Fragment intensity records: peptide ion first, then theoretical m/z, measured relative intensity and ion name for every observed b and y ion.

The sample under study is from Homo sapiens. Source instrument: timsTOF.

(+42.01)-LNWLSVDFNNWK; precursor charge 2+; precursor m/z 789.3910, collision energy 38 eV
270.14	814 [b2]
333.19	148 [y2]
447.24	86 [y3]
456.22	898 [b3]
561.28	402 [y4]
569.31	97 [b4]
656.34	280 [b5]
708.35	167 [y5]
823.37	608 [y6]
870.44	138 [b7]
922.44	210 [y7]
1009.47	999 [y8]
1122.56	229 [y9]
1131.55	49 [b9]
1308.64	204 [y10]
1422.68	183 [y11]

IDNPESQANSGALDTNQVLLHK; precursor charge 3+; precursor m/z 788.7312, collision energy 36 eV
229.12	416 [b2]
284.17	434 [y2]
343.16	192 [b3]
397.26	484 [y3]
476.78	416 [y8^2]
510.34	583 [y4]
534.30	571 [y9^2]
569.26	757 [b5]
590.84	645 [y10^2]
609.41	410 [y5]
654.87	645 [y12^2]
656.29	360 [b6]
698.38	422 [y13^2]
737.47	335 [y6]
755.40	502 [y14^2]
790.92	310 [y15^2]
851.51	484 [y7]
854.95	589 [y16^2]
855.38	304 [b8]
898.47	304 [y17^2]
952.56	242 [y8]
962.99	397 [y18^2]
969.43	316 [b9]
1011.52	999 [y19^2]
1056.46	310 [b10]
1067.58	521 [y9]
1068.54	974 [y20^2]
1113.48	273 [b11]
1126.05	527 [y21^2]
1180.67	211 [y10]
1184.52	199 [b12]
1251.71	205 [y11]
1297.60	434 [b13]
1580.84	527 [y15]

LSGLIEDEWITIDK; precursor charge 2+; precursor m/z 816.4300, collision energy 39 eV
201.12	226 [b2]
258.14	579 [b3]
262.14	562 [y2]
371.23	412 [b4]
375.22	328 [y3]
476.27	768 [y4]
484.31	825 [b5]
589.36	493 [y5]
613.36	780 [b6]
728.38	473 [b7]
775.43	186 [y6]
857.43	239 [b8]
904.48	235 [y7]
1019.50	999 [y8]
1043.50	271 [b9]
1148.55	712 [y9]
1156.59	154 [b10]
1257.64	190 [b11]
1261.63	518 [y10]
1374.72	202 [y11]
1431.74	174 [y12]
1485.75	158 [b13]
1518.77	263 [y13]

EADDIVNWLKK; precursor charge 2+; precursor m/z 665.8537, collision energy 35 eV
275.21	999 [y2]
316.11	752 [b3]
388.29	875 [y3]
431.14	419 [b4]
544.22	790 [b5]
574.37	704 [y4]
688.41	638 [y5]
757.34	799 [b7]
787.48	923 [y6]
900.57	419 [y7]
943.42	314 [b8]
1015.59	780 [y8]
1056.50	457 [b9]
1130.62	533 [y9]
1201.66	238 [y10]

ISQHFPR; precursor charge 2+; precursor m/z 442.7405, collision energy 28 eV
272.17	477 [y2]
329.18	192 [b3]
419.24	345 [y3]
466.24	314 [b4]
556.30	999 [y4]
684.36	127 [y5]
710.36	141 [b6]
771.39	98 [y6]

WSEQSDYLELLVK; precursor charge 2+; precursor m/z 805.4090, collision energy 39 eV
246.18	242 [y2]
274.12	312 [b2]
359.27	249 [y3]
403.16	435 [b3]
472.35	459 [y4]
531.22	831 [b4]
601.39	719 [y5]
618.25	151 [b5]
714.48	505 [y6]
733.28	133 [b6]
877.54	680 [y7]
896.34	242 [b7]
992.57	701 [y8]
1009.43	235 [b8]
1079.60	291 [y9]
1138.47	238 [b9]
1207.66	631 [y10]
1251.55	116 [b10]
1336.70	999 [y11]
1364.64	203 [b11]
1423.73	242 [y12]

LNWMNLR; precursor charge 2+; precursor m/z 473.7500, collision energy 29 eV
402.25	229 [y3]
533.29	457 [y4]
659.30	691 [b5]
719.37	999 [y5]
833.41	606 [y6]

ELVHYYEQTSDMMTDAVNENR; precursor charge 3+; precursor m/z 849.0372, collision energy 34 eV
289.16	538 [y2]
418.20	366 [y3]
459.72	452 [y8^2]
467.72	547 [b7^2]
479.26	312 [b4]
525.24	475 [y9^2]
531.75	448 [b8^2]
532.25	999 [y4]
582.27	357 [b9^2]
590.76	538 [y10^2]
625.79	700 [b10^2]
631.32	556 [y5]
642.32	226 [b5]
648.27	520 [y11^2]
683.30	823 [b11^2]
702.35	547 [y6]
742.31	294 [y13^2]
748.82	389 [b12^2]
805.39	276 [b6]
806.34	208 [y14^2]
814.34	416 [b13^2]
817.38	570 [y7]
864.87	768 [b14^2]
918.43	560 [y8]
922.38	226 [b15^2]
934.43	203 [b7]
957.90	692 [b16^2]
1007.43	212 [b17^2]
1033.93	244 [y17^2]
1049.47	985 [y9]
1062.49	226 [b8]
1128.97	294 [b19^2]
1151.99	221 [y19^2]
1163.54	212 [b9]
1180.51	244 [y10]
1186.00	597 [b20^2]
1250.57	221 [b10]
1295.54	244 [y11]
1365.60	113 [b11]
1496.64	203 [b12]
1627.68	330 [b13]

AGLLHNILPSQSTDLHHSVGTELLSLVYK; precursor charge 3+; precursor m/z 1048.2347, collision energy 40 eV
310.18	548 [y2]
606.34	264 [b6]
611.36	257 [y11^2]
719.42	742 [b7]
832.50	201 [b8]
848.48	500 [y15^2]
849.45	624 [b16^2]
917.98	999 [b17^2]
1016.59	305 [b10]
1122.64	500 [y10]
1156.10	548 [y21^2]
1212.64	430 [y22^2]
1394.74	645 [y25^2]
1417.26	506 [b27^2]